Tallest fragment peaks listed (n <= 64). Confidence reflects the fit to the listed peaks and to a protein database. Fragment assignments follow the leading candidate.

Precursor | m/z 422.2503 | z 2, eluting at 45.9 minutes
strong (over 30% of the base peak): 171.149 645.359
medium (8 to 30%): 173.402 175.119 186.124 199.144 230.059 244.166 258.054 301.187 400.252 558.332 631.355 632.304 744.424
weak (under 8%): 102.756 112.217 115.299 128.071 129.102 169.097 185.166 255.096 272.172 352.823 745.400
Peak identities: 129.102 is y1-H2O | 171.149 is a2 | 199.144 is b2 | 244.166 is y2 | 301.187 is y3 | 400.252 is y4 | 558.332 is y6 | 645.359 is y7 | 744.424 is y8
Leading candidate: VVSSAVGPK [99%]
Monoisotopic mass: 842.4862 Da
Share of listed intensity explained: 63%
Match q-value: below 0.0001
Protein: Lipoprotein LpqB (FEAC_19450, A0A0D8FST7)
Protein positions: 323-331
Protein's organism: Ferrimicrobium acidiphilum
Order not fixed by the main ion series: S4-A5, P8-K9

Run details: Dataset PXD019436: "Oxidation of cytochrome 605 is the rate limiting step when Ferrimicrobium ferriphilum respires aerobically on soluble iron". The sample was sourced from Ferrimicrobium acidiphilum DSM 19497. The sample: strain: DSM 19497; material: cells. The peptides come from proteins digested with trypsin. Fragmentation by HCD; spectra measured on Orbitrap Fusion.